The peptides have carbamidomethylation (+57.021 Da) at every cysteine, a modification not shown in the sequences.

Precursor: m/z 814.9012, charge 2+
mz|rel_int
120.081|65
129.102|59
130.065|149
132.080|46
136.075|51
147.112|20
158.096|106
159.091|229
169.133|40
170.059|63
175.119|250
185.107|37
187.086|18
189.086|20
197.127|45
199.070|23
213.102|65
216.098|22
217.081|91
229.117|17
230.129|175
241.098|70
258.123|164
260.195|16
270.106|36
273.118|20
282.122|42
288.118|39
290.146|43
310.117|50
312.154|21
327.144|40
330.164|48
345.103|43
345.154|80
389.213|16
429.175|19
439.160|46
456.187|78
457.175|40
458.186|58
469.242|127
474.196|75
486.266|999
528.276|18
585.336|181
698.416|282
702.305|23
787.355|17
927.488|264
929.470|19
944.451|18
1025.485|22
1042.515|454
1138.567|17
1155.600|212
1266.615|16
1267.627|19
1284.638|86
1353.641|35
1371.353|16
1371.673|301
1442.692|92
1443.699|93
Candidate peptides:
1. WASEIDNDLVPVDR [0.99]
PTMs: none
Cleavages seen: 11 of 13
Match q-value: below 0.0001
Order not shown by the fragments: W1-A2, N7-D8
Peaks accounted for:
mz,ion
175.12,y1
290.15,y2
389.21,y3
486.27,y4
585.34,y5
698.42,y6
927.49,y8
1042.52,y9
1155.60,y10
1284.64,y11
1371.67,y12
258.12,b2
345.15,b3
474.20,b4
702.31,b6
273.12,y2-NH3
469.24,y4-NH3
1025.49,y9-NH3
1138.57,y10-NH3
327.14,b3-H2O
456.19,b4-H2O
230.13,a2
169.13,internal VP-CO
189.09,internal SE-CO
197.13,internal VP
199.07,internal SE-H2O
217.08,internal SE
229.12,internal ID
270.11,internal ASE-H2O
288.12,internal ASE
312.15,internal PVD
330.16,internal SEI
345.10,internal DND
458.19,internal IDND
159.09,immonium W

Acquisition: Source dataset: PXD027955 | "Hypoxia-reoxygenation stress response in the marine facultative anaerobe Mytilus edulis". The sample was sourced from Mytilus edulis. Sample details: material: digestive gland mitochondria; extract: phosphoprotein enrichment; treatment: normoxic control. Cleavage enzyme: trypsin. Data acquired on Q Exactive.